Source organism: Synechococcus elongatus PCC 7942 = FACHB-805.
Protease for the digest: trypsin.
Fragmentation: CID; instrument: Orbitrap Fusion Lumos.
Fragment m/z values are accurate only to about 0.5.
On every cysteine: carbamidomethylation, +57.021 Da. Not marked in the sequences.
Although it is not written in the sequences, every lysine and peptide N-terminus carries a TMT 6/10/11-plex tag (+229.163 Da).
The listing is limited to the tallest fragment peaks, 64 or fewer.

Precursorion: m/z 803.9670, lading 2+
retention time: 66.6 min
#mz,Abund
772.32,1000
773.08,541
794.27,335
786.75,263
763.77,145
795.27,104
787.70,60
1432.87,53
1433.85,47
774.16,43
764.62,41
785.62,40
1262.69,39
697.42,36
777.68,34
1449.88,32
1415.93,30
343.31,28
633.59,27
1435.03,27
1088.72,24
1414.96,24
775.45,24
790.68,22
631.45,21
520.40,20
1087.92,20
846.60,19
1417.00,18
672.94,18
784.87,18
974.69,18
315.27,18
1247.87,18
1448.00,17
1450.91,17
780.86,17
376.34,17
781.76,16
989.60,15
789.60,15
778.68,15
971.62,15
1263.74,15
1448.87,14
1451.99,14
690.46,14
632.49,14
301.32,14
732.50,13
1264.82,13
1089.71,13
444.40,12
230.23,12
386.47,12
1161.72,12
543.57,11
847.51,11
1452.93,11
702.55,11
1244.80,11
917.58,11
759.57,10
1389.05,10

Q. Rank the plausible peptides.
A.
- AIEM[+15.9949]AGGVLGSK | firm, 99%

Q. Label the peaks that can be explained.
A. y3 520.40, y4 633.59

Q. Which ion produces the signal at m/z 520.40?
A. The ion at m/z 520.40 is y3, corresponding to the last 3 residues (GSK), charge 1+.

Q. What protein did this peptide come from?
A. Fumarate hydratase class II (fumC, Q31PI2), residues 117 to 128.

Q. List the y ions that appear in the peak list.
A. y3 and y4.

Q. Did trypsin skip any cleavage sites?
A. No missed cleavages.